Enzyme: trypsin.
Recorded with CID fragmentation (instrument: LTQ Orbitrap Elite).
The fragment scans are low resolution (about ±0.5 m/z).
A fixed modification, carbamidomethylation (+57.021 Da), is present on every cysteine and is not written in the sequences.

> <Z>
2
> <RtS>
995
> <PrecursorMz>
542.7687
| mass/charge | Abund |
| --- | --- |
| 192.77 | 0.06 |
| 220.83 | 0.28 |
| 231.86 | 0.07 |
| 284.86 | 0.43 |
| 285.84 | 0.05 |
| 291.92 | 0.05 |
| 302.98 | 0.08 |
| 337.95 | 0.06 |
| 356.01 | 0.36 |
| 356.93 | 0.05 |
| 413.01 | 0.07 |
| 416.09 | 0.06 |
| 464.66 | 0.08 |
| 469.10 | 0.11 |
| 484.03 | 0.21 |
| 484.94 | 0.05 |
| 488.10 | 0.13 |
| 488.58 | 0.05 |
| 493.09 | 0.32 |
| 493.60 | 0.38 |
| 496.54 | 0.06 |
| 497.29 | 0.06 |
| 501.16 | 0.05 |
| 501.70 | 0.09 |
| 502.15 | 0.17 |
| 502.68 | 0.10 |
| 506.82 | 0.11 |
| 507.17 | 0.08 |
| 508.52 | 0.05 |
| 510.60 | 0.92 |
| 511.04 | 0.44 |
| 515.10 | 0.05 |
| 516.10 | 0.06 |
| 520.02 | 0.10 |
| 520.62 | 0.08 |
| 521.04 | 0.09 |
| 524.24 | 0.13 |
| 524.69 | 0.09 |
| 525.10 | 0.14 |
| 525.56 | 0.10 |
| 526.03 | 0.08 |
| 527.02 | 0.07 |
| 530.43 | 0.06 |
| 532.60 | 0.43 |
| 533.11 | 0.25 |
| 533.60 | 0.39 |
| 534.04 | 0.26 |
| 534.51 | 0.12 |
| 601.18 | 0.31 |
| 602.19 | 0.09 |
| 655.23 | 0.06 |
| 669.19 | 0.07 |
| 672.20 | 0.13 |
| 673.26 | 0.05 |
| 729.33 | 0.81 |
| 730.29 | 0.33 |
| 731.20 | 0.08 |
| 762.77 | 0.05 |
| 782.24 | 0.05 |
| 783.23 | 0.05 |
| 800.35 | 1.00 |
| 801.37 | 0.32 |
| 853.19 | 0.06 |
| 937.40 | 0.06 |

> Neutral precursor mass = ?
Subtract 1.00728 from the m/z and multiply the result by 2: 1083.523 Da.

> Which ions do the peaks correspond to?
y2 +GR (231.86), y3 +A (302.98), y4 +I (416.09), y6 +GQ (601.18), y7 +A (672.20), y8 +G (729.33), y9 +A (800.35), y10 +H (937.40), y10^2 (469.10), b2 +M(+15.99)H (284.86), b3 +A (356.01), b4 +G (413.01), b5 +A (484.03), b7 +GQ (669.19), b8 +I (782.24), b9 +A (853.19), y7-NH3 (655.23), b3-H2O (337.95), b3 isotope (356.93), b5 isotope (484.94), y6 isotope (602.19), y7 isotope (673.26), y8 isotope (730.29), y9 isotope (801.37)

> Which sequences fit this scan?
M(+15.99)HAGAGQIAGR (0.99)